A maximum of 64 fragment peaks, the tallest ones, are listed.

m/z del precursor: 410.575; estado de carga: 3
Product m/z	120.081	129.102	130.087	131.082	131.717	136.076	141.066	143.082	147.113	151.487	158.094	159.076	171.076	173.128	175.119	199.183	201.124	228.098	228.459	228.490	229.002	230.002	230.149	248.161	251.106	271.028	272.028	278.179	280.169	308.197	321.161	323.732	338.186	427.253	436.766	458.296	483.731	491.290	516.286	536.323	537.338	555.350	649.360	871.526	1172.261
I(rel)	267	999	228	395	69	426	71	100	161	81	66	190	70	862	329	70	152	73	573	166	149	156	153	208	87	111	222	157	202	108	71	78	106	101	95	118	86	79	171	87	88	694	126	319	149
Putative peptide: GTSISTKPPLTK [0.99]
Modifications: none
Chemical formula: C54H96N14O18
Share of listed intensity explained: 45%
Bond coverage: 6 of 11
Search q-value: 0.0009
Source protein: Replication factor C subunit 4 (RFC4, P35249)
Residues: 7-18
Assigned peaks:
129.102	y1-H2O
555.350	y5
131.082	a2
871.526	y8
130.087	y1-NH3
248.161	y2
159.076	b2
147.113	y1
278.179	y5++
230.149	y2-H2O
458.296	y4
308.197	int. PPL
338.186	b7++
537.338	y5-H2O
536.323	y10++
228.098	b3-H2O
141.066	b2-H2O

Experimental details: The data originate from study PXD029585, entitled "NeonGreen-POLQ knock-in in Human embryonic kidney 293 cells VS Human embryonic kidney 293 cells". Species sampled: Homo sapiens. Sample details: strain: HEK-293T; material: nuclear extract; extract: mNeonGreen-Trap immunoprecipitation. Proteins were subjected to digestion with trypsin. Setup: Orbitrap Exploris 480, HCD.